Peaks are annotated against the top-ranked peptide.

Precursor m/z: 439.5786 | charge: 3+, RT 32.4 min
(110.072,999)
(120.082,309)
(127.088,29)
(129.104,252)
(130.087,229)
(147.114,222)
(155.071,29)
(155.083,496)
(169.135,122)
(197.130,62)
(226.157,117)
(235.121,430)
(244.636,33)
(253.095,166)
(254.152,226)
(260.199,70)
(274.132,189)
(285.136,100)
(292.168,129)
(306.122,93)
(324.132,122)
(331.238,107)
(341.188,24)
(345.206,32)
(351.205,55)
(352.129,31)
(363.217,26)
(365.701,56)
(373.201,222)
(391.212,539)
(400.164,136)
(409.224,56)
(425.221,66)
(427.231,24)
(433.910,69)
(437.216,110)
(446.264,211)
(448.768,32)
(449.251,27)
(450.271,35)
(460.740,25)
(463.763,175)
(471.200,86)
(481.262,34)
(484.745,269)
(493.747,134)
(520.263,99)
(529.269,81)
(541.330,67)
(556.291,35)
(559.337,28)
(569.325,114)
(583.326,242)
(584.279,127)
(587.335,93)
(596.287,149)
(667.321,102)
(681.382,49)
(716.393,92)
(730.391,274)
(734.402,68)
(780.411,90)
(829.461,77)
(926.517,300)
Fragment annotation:
ion	m/z
y1	147.11
y2	260.20
y3	331.24
y4	446.26
y5	583.33
y5²⁺	292.17
y6	730.39
y6²⁺	365.70
y7	829.46
y8	926.52
y8²⁺	463.76
b2	235.12
b4	391.21
b5²⁺	244.64
b6	587.34
b7	734.40
b9²⁺	493.75
b10²⁺	529.27
y1-H2O	129.10
y1-NH3	130.09
b3-H2O	274.13
b4-H2O	373.20
b6-H2O	569.33
b7-H2O	716.39
b8-H2O²⁺	427.23
b9-H2O²⁺	484.75
b10-H2O²⁺	520.26
a4	363.22
a6	559.34
int. PG-CO	127.09
int. PG	155.08
int. VP-CO	169.14
int. VP	197.13
int. HD	253.10
int. PGV	254.15
int. FH	285.14
int. HDA	324.13
int. PGVP	351.21
int. FHD	400.16
int. HDAL	437.22
int. PGVPV	450.27
int. FHDA	471.20
int. PVFH	481.26
int. PVFHD	596.29
int. PVFHDA	667.32
imm. H	110.07
imm. F	120.08
Best candidate: HPGVPVFHDALK
Chance of being right: 0.99
Monoisotopic mass: 1315.7037 Da
Mass error: +7.8 ppm
Cleavages seen: 9 of 11
Protein: Cysteine and histidine-rich domain-containing protein 1 (CHORDC1, Q9UHD1)
Location: 27-38
Species: Homo sapiens
Precursor neutral mass: 1315.714 Da

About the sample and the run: Sample from Homo sapiens. Tandem mass spectra were obtained by HCD.